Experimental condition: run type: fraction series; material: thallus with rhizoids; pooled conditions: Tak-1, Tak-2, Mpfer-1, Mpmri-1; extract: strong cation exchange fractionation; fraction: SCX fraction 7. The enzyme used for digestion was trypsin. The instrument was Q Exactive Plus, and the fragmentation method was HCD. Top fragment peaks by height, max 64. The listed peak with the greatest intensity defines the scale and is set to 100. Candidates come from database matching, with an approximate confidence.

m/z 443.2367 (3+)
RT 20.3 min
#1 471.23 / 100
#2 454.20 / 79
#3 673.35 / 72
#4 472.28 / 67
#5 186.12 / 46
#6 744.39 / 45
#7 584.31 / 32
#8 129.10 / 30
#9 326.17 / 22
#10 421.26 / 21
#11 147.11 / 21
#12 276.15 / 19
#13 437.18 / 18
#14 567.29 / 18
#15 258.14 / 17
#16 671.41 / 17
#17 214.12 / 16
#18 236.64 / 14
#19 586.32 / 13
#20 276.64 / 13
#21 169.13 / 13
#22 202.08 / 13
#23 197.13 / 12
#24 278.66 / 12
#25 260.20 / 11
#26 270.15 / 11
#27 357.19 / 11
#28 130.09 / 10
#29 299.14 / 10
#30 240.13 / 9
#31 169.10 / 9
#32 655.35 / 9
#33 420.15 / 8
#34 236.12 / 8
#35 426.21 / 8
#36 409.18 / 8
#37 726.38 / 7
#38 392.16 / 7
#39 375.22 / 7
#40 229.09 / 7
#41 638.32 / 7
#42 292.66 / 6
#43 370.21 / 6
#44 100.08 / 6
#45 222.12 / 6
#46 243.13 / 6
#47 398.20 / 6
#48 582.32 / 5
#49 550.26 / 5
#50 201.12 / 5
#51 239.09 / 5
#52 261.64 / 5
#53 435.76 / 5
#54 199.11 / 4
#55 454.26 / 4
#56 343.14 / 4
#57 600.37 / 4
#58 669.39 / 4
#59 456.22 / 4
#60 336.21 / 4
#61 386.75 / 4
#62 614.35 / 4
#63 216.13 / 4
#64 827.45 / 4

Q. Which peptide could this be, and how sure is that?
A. KNNNLASNPVEK
Match probability: 99%

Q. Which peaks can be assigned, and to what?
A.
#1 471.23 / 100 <b4>
#2 454.20 / 79 <b4-NH3>
#3 673.35 / 72 <y6>
#4 472.28 / 67 <y4>
#5 186.12 / 46 <?>
#6 744.39 / 45 <y7>
#7 584.31 / 32 <b5>
#8 129.10 / 30 <y1-H2O>
#9 326.17 / 22 <int PVE>
#10 421.26 / 21 <?>
#11 147.11 / 21 <y1>
#12 276.15 / 19 <y2>
#13 437.18 / 18 <?>
#14 567.29 / 18 <b5-NH3>
#15 258.14 / 17 <y2-H2O>
#16 671.41 / 17 <?>
#17 214.12 / 16 <?>
#18 236.64 / 14 <y4++>
#19 586.32 / 13 <y5>
#20 276.64 / 13 <?>
#21 169.13 / 13 <int PV-CO>
#22 202.08 / 13 <int SN>
#23 197.13 / 12 <int PV>
#24 278.66 / 12 <?>
#25 260.20 / 11 <?>
#26 270.15 / 11 <?>
#27 357.19 / 11 <b3>
#28 130.09 / 10 <y1-NH3>
#29 299.14 / 10 <int SNP>
#30 240.13 / 9 <?>
#31 169.10 / 9 <?>
#32 655.35 / 9 <b6>
#33 420.15 / 8 <?>
#34 236.12 / 8 <b4++>
#35 426.21 / 8 <?>
#36 409.18 / 8 <?>
#37 726.38 / 7 <y7-H2O>
#38 392.16 / 7 <?>
#39 375.22 / 7 <y3>
#40 229.09 / 7 <int NN>
#41 638.32 / 7 <b6-NH3>
#42 292.66 / 6 <b5++>
#43 370.21 / 6 <?>
#44 100.08 / 6 <?>
#45 222.12 / 6 <?>
#46 243.13 / 6 <?>
#47 398.20 / 6 <int SNPV>
#48 582.32 / 5 <?>
#49 550.26 / 5 <?>
#50 201.12 / 5 <?>
#51 239.09 / 5 <?>
#52 261.64 / 5 <?>
#53 435.76 / 5 <?>
#54 199.11 / 4 <?>
#55 454.26 / 4 <y4-H2O>
#56 343.14 / 4 <int NNN>
#57 600.37 / 4 <?>
#58 669.39 / 4 <?>
#59 456.22 / 4 <int NNNL>
#60 336.21 / 4 <?>
#61 386.75 / 4 <?>
#62 614.35 / 4 <?>
#63 216.13 / 4 <?>
#64 827.45 / 4 <?>

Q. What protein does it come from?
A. Uncharacterized protein (Mp_4g15750, A0AAF6BAA6), residues 173 to 184; it is shared, with other genes numbering 1.